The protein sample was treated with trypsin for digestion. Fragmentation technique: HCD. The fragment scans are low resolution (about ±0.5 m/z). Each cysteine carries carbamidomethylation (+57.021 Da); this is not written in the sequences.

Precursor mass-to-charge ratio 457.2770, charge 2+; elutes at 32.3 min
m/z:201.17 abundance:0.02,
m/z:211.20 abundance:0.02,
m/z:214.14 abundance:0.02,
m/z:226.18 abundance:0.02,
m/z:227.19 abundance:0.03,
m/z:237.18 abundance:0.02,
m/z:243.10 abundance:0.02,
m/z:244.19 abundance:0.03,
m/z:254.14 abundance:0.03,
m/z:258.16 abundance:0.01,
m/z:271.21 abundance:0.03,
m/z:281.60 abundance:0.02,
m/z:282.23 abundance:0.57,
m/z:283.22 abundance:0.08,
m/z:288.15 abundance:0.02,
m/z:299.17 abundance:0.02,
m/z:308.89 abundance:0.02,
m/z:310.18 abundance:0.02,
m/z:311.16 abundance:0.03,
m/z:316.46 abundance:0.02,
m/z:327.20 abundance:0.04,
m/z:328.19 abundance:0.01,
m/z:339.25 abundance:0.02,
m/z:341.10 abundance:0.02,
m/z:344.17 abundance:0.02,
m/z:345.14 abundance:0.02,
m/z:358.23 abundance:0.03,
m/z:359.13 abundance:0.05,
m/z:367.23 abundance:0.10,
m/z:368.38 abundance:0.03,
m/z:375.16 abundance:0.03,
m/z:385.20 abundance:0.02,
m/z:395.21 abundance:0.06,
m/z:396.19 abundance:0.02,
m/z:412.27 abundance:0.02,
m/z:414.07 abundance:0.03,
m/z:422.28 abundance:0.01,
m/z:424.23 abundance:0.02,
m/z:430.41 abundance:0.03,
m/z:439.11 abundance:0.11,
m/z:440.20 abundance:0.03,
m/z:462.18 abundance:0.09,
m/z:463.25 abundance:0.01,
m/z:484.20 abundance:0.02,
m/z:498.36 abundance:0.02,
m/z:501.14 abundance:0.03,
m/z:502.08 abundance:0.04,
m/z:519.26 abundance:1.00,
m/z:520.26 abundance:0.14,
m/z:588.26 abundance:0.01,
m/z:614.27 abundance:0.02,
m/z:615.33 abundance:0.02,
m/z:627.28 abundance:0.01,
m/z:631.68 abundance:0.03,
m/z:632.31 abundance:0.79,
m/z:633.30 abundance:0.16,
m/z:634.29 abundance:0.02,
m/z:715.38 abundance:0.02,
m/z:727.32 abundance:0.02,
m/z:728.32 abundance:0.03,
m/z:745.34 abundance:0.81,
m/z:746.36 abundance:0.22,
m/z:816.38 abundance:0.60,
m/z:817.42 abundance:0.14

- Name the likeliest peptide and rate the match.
  PALIGSSIR
Reliability: confident, 99%

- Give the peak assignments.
  254.14 (a3+), 271.21 (y2-NH3+), 282.23 (b3+), 288.15 (y2+), 358.23 (y3-NH3+), 367.23 (a4+), 375.16 (y3+), 395.21 (b4+), 396.19 (b4+ isotope), 462.18 (y4+), 463.25 (y4+ isotope), 501.14 (y5-H2O+), 519.26 (y5+), 520.26 (y5+ isotope), 615.33 (y6-NH3+), 632.31 (y6+), 633.30 (y6+ isotope), 727.32 (y7-H2O+), 728.32 (y7-NH3+), 745.34 (y7+), 746.36 (y7+ isotope), 816.38 (y8+), 817.42 (y8+ isotope)

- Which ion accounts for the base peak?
  The ion y5+ gives the peak at m/z 519.26; it corresponds to the last 5 residues (GSSIR), charge 1+.